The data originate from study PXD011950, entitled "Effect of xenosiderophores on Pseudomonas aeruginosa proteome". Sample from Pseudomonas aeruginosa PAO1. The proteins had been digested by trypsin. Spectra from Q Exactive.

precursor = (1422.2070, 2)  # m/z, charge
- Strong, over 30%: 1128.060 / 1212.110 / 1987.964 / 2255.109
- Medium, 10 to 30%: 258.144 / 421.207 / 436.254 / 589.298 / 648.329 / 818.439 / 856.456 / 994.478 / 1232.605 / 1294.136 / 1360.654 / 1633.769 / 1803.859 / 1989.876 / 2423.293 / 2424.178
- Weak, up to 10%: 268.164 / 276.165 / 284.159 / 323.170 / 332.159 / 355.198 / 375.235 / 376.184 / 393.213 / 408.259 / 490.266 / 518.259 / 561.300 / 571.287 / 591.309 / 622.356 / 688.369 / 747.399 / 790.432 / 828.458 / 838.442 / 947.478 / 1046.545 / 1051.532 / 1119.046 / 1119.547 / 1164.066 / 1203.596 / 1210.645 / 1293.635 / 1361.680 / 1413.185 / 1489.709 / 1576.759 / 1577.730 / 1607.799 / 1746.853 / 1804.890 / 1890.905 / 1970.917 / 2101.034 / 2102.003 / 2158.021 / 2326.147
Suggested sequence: SGLYPAPGLPSGLGSEGAGEVEAVGSEVTR [secure]
Precursor error: +0.3 ppm
Backbone bonds with an ion: 22 of 29
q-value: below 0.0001
From protein: Quinone oxidoreductase (qor, P43903)
Position in protein: 49-78
Neutral mass: 2842.399 Da
Order not fixed by the main ion series: S1-L3, P7-G8, G17-A18, G19-E20, S26-E27, T29-R30
Explained peaks:
- 258.144: b3
- 268.164: internal-PGL
- 276.165: y2
- 323.170: internal-PAPG
- 332.159: internal-YPA
- 355.198: internal-GLPS
- 375.235: y3
- 393.213: a4
- 421.207: b4
- 436.254: internal-PAPGL
- 490.266: a5
- 518.259: b5
- 561.300: a6
- 571.287: b6-H2O
- 589.298: b6
- 591.309: y5
- 648.329: y6
- 747.399: y7
- 818.439: y8
- 828.458: a9
- 838.442: b9-H2O
- 856.456: b9
- 947.478: y9
- 994.478: y21^2
- 1046.545: y10
- 1119.046: y24-H2O^2
- 1119.547: y24-NH3^2
- 1128.060: y24^2
- 1203.596: y26-NH3^2
- 1210.645: b13
- 1212.110: y26^2
- 1232.605: y12
- 1293.635: y27^2
- 1294.136: y27^2 iso1
- 1360.654: y14
- 1413.185: parent-H2O^2
- 1489.709: y15
- 1576.759: y16
- 1633.769: y17
- 1746.853: y18
- 1803.859: y19
- 1890.905: y20
- 1970.917: y21-NH3
- 1987.964: y21
- 2101.034: y22
- 2255.109: y24
- 2326.147: y25